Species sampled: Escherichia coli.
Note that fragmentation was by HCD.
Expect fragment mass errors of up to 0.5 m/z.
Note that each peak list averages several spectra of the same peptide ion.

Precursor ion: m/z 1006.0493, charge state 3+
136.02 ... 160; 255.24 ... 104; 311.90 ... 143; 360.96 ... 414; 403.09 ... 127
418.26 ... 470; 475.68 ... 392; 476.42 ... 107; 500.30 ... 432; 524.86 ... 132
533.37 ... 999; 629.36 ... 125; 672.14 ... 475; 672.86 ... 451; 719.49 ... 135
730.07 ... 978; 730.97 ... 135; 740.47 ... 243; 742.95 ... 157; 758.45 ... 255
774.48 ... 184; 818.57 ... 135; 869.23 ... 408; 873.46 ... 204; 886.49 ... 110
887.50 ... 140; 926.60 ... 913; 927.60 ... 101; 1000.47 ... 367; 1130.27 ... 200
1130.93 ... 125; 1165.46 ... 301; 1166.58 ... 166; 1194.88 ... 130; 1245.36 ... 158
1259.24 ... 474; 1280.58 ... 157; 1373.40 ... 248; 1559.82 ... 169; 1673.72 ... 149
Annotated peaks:
403.09 y(3)
500.30 y(4)
629.36 y(5)
758.45 y(6)
873.46 y(7)
1165.46 y(9)
1280.58 y(10)
1673.72 y(13)
476.42 b(3)
360.96 b(5)^2
418.26 b(6)^2
475.68 b(7)^2
533.37 b(8)^2
730.07 b(11)^2
869.23 b(13)^2
926.60 b(14)^2
1130.27 b(17)^2
1194.88 b(18)^2
1259.24 b(19)^2
1373.40 b(21)^2
255.24 y(2)-17
740.47 y(6)-18
672.14 b(10)^2 or b(15)^3
1000.47 p-18^3
136.02 immonium Y
1166.58 y(9) 13C
Sequence: RRYEDDDDYDDYDDYEDEEPMPR (very high)
Mods: none; Formula: C125H170N32O54S; Bonds covered: 15 of 22; Organism: Escherichia coli